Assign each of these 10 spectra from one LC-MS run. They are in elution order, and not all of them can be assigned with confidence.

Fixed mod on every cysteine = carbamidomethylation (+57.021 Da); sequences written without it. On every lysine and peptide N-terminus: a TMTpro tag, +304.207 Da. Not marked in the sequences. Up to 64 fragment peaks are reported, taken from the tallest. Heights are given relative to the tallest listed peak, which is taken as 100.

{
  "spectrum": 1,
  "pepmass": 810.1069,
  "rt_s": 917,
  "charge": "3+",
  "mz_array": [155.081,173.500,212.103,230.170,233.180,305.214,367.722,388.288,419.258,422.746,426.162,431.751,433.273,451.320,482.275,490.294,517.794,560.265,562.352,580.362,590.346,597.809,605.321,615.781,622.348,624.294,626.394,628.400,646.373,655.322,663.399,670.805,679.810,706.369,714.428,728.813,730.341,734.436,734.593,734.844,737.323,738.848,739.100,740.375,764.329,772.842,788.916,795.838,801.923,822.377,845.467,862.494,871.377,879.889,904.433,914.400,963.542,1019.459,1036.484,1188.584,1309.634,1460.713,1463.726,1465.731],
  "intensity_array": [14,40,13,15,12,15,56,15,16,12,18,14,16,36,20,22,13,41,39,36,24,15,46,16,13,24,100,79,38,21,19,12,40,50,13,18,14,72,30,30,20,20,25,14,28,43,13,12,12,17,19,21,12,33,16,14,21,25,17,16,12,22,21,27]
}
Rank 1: unidentified
Precursor neutral mass: 2427.299 Da

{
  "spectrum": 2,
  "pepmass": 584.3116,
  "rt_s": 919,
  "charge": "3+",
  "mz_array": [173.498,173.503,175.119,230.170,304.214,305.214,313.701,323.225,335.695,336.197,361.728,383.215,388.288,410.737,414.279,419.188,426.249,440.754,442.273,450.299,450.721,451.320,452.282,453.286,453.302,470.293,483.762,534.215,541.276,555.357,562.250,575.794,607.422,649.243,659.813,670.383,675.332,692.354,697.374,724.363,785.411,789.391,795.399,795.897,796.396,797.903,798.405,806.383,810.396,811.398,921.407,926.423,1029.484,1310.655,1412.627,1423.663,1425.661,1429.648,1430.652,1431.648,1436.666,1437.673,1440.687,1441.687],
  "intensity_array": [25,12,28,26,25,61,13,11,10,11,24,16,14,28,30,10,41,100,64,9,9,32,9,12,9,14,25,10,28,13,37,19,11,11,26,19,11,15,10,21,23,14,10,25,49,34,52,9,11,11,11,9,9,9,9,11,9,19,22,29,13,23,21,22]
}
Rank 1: HLDDDEDRK - very strong
Molecular formula: C61[13C]14H121N17[15N]4O26; Monoisotopic mass: 1749.9143 Da; Explained intensity: 31%; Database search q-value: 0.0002; Precursor neutral mass: 1749.913 Da
Ions assigned: 304.214 y2++; 305.214 whole tag; 335.695 b3++; 361.728 y3++; 414.279 a1; 426.249 y4++; 442.273 b1; 450.721 b5++; 451.320 y1; 483.762 y5++; 541.276 y6++; 555.357 b2; 607.422 y2; 670.383 b3; 785.411 b4; 1029.484 b6

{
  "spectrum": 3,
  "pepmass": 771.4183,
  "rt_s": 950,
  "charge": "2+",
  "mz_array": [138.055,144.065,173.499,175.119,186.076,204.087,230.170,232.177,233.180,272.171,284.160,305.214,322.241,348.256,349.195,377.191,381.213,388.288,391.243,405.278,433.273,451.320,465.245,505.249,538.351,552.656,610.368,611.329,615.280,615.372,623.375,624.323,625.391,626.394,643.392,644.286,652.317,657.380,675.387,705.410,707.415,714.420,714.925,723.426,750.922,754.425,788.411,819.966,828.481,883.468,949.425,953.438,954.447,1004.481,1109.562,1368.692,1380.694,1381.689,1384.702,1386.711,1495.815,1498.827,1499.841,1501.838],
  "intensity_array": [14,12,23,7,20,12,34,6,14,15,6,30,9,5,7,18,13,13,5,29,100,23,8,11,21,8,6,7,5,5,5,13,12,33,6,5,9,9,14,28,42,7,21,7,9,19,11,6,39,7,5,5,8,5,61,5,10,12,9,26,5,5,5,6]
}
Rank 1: QPEESESK - weak
Precursor neutral mass: 1540.822 Da
Ions assigned: 305.214 whole tag; 405.278 a1; 433.273 b1; 451.320 y1; 538.351 y2; 754.425 y4; 788.411 b4; 883.468 y5; 1004.481 b6; 1109.562 y7

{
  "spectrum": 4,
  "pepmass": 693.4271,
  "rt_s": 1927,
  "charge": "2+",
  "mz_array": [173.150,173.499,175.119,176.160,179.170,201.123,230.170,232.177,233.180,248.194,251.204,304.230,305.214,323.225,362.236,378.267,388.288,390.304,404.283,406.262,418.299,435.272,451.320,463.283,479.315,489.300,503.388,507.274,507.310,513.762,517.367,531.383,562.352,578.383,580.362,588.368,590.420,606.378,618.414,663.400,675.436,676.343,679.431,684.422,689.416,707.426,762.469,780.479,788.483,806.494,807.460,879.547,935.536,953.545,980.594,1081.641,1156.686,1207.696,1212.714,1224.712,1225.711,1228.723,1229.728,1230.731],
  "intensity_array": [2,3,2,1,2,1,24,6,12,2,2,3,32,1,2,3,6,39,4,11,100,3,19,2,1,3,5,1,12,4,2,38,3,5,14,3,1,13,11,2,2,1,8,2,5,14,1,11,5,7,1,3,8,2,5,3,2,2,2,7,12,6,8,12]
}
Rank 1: TTVTVEK - strong
Molecular formula: C49[13C]14H110N10[15N]4O19; Monoisotopic mass: 1384.8423 Da; Explained intensity: 35%; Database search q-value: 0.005; Precursor neutral mass: 1384.840 Da
Ions assigned: 305.214 whole tag; 378.267 a1; 406.262 b1; 451.320 y1; 479.315 a2; 489.300 b2-H2O; 507.310 b2; 562.352 y2-H2O; 578.383 a3; 580.362 y2; 588.368 b3-H2O; 606.378 b3; 679.431 y3; 684.422 prec-H2O++; 689.416 b4-H2O; 707.426 b4; 762.469 y4-H2O; 780.479 y4; 788.483 b5-H2O; 806.494 b5; 879.547 y5; 935.536 b6; 980.594 y6

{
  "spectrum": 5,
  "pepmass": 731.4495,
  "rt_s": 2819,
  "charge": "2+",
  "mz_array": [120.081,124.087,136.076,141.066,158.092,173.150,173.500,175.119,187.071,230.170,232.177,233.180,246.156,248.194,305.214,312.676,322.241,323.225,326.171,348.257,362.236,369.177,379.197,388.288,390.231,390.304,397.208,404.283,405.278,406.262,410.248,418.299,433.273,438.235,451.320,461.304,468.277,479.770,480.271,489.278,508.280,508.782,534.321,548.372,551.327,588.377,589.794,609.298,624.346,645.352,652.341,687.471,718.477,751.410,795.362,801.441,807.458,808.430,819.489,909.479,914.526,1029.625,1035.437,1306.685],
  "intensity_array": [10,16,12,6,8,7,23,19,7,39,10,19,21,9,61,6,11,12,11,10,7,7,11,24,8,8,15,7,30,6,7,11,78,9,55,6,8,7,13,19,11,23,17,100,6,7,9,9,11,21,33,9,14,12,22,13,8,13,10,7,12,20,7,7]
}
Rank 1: unidentified
Precursor neutral mass: 1460.884 Da

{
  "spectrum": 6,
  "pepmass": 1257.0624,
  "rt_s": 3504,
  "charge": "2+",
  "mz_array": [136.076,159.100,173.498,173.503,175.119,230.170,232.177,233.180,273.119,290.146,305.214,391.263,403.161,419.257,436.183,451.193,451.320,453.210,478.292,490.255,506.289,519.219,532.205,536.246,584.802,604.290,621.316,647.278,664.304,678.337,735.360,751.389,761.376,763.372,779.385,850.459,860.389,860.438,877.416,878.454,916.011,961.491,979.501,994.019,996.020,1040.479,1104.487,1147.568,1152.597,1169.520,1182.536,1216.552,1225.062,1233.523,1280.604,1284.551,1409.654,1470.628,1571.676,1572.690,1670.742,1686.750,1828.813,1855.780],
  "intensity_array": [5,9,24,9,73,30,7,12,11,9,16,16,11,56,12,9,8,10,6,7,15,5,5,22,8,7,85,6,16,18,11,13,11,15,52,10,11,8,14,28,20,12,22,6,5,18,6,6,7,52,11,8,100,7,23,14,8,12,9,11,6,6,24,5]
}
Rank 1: NSDGTVTWDEYNVQM[Oxidation]YDR - very strong
Molecular formula: C101[13C]7H158N26[15N]2O39S; Monoisotopic mass: 2512.1137 Da; Explained intensity: 80%; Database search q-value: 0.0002; Precursor neutral mass: 2512.110 Da
Ions assigned: 136.076 Imm-Y; 175.119 y1; 273.119 y2-NH3; 290.146 y2; 305.214 whole tag; 391.263 a1; 403.161 int TWD; 419.257 b1; 436.183 y3-NH3; 453.210 y3; 478.292 a2; 506.289 b2; 532.205 int TWDE; 536.246 y4-CH4SO; 604.290 b3-NH3; 621.316 b3; 664.304 y5-CH4SO; 678.337 b4; 751.389 a5; 761.376 b5-H2O; 763.372 y6-CH4SO; 779.385 b5; 850.459 a6; 860.438 b6-H2O; 877.416 y7-CH4SO; 878.454 b6; 961.491 b7-H2O; 979.501 b7; 1040.479 y8-CH4SO; 1104.487 y8; 1147.568 b8-H2O; 1169.520 y9-CH4SO; 1225.062 prec-CH4SO++; 1233.523 y9; 1280.604 b9; 1284.551 y10-CH4SO; 1409.654 b10; 1470.628 y11-CH4SO; 1571.676 y12-CH4SO; 1572.690 y12-CH4SO iso1; 1670.742 y13-CH4SO; 1686.750 b12; 1828.813 y15-CH4SO

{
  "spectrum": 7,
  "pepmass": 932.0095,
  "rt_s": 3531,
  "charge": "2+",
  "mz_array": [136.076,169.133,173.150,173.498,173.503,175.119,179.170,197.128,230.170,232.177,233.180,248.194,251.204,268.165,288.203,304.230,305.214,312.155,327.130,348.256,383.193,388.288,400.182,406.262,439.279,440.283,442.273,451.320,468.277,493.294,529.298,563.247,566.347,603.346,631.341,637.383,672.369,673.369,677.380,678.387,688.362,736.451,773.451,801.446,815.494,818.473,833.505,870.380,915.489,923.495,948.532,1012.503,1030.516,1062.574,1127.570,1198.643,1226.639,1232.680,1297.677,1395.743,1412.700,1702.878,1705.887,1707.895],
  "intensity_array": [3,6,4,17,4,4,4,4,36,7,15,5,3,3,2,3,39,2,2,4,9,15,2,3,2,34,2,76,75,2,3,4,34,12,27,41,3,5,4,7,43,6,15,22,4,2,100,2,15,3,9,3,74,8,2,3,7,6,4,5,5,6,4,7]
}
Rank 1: YYGINDPVADK - very strong
Molecular formula: C73[13C]14H133N15[15N]4O25; Monoisotopic mass: 1862.0071 Da; Explained intensity: 80%; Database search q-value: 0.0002; Precursor neutral mass: 1862.004 Da
Ions assigned: 136.076 Imm-Y; 169.133 int PV-CO; 197.128 int PV; 268.165 int PVA; 305.214 whole tag; 312.155 int DPV; 327.130 int NDP; 383.193 int DPVA; 400.182 int GIND; 440.283 a1; 451.320 y1; 468.277 b1; 566.347 y2; 603.346 a2; 631.341 b2; 637.383 y3; 688.362 b3; 736.451 y4; 773.451 a4; 801.446 b4; 815.494 y5-H2O; 833.505 y5; 915.489 b5; 923.495 prec-NH3++; 948.532 y6; 1012.503 b6-H2O; 1030.516 b6; 1062.574 y7; 1127.570 b7; 1198.643 a8; 1226.639 b8; 1232.680 y9; 1297.677 b9; 1395.743 y10; 1412.700 b10

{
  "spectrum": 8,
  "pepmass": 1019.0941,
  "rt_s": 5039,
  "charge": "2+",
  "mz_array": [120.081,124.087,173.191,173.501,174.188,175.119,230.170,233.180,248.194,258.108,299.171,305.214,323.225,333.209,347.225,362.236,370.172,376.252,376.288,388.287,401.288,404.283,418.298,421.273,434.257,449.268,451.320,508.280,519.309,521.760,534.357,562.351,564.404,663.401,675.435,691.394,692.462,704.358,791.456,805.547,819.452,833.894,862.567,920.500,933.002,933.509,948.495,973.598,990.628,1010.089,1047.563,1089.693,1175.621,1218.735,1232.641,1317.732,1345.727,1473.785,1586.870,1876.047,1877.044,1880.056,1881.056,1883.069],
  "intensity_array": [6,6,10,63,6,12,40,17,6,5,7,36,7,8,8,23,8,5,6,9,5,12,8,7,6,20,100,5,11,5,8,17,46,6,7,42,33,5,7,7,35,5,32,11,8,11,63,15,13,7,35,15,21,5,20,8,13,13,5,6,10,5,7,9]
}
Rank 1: GSLEQEVQGLQLK - very strong
Molecular formula: C77[13C]14H155N19[15N]4O28; Monoisotopic mass: 2036.1763 Da; Explained intensity: 67%; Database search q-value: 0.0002; Precursor neutral mass: 2036.174 Da
Ions assigned: 258.108 int EQ; 299.171 int QGL; 305.214 whole tag; 362.236 b1; 421.273 a2; 449.268 b2; 451.320 y1; 534.357 a3; 562.351 b3; 564.404 y2; 663.401 a4; 675.435 y3-NH3; 691.394 b4; 692.462 y3; 791.456 a5; 805.547 y4; 819.452 b5; 862.567 y5; 920.500 a6; 948.495 b6; 973.598 y6-NH3; 990.628 y6; 1010.089 prec-H2O++; 1047.563 b7; 1089.693 y7; 1175.621 b8; 1218.735 y8; 1232.641 b9; 1317.732 a10; 1345.727 b10; 1473.785 b11; 1586.870 b12

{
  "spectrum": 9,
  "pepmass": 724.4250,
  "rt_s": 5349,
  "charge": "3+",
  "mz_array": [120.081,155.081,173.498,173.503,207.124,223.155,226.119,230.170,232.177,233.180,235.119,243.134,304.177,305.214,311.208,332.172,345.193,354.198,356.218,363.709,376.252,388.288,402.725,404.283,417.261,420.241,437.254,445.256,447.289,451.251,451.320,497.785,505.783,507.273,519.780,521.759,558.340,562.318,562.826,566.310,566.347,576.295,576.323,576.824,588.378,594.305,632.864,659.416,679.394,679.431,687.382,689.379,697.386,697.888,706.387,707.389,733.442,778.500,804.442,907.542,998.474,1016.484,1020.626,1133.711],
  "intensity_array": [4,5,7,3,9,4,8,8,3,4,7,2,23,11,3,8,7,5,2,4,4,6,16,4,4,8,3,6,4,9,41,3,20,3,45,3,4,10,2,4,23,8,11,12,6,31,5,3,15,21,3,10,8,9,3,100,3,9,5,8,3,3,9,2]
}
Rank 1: DSSLPPHILEVIDK - very strong
Molecular formula: C86[13C]14H165N19[15N]4O29; Monoisotopic mass: 2170.2495 Da; Explained intensity: 69%; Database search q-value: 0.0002; Precursor neutral mass: 2170.253 Da
Ions assigned: 207.124 int PH-CO; 235.119 int PH; 243.134 int LE; 305.214 whole tag; 332.172 int PPH; 356.218 int ILE; 420.241 b1; 445.256 int LPPH; 451.320 y1; 507.273 b2; 519.780 b7++; 558.340 int PPHIL; 566.310 a3; 566.347 y2; 576.295 b3-H2O; 576.323 b8++; 576.824 b8++ iso1; 594.305 b3; 632.864 b9++; 679.394 a4; 679.431 y3; 687.382 int PPHILE; 689.379 b4-H2O; 697.386 b10++; 697.888 b10++ iso1; 707.389 b4; 778.500 y4; 804.442 b5; 907.542 y5; 1020.626 y6; 1133.711 y7

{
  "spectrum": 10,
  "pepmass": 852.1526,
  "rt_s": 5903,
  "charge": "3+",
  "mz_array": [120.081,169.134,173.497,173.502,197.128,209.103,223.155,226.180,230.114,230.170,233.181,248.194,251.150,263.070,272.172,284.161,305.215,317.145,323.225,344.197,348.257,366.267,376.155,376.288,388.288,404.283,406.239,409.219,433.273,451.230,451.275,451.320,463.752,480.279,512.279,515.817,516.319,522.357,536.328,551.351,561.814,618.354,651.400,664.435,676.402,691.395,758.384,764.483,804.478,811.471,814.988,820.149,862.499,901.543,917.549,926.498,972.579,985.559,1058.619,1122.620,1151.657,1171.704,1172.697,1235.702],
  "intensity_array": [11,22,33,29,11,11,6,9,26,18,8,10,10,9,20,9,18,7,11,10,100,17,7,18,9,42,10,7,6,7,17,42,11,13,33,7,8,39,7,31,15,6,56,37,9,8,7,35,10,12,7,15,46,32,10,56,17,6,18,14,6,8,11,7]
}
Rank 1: VFLM[Oxidation]DPVIFTVAHLEAK - strong
Molecular formula: C108[13C]14H194N22[15N]4O30S; Monoisotopic mass: 2553.4526 Da; Explained intensity: 57%; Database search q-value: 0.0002; Precursor neutral mass: 2553.436 Da
Ions assigned: 120.081 Imm-F; 169.134 int PV-CO; 197.128 int PV; 209.103 int AH; 223.155 int HL-CO; 251.150 int HL; 263.070 int M[Oxidation]D; 305.215 whole tag; 376.155 int LM[Oxidation]D; 376.288 a1; 404.283 b1; 409.219 int TVAH; 451.230 int AHLE; 451.275 y5++; 451.320 y1; 522.357 y2; 536.328 y7++; 551.351 b2; 651.400 y3; 664.435 b3; 764.483 y4; 811.471 b4; 814.988 y12++; 862.499 b5-CH4SO; 901.543 y5; 926.498 b5; 972.579 y6; 1058.619 b7-CH4SO; 1122.620 b7; 1171.704 b8-CH4SO; 1172.697 y8; 1235.702 b8

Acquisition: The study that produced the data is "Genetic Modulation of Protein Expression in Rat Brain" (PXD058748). Source species: Rattus norvegicus. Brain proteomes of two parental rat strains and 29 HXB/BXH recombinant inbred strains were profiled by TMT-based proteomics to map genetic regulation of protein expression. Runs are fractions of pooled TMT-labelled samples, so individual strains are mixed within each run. Recorded for this sample: material: whole brain. Proteolytic enzyme: trypsin. The spectra come from Orbitrap Fusion, and fragmentation was by HCD.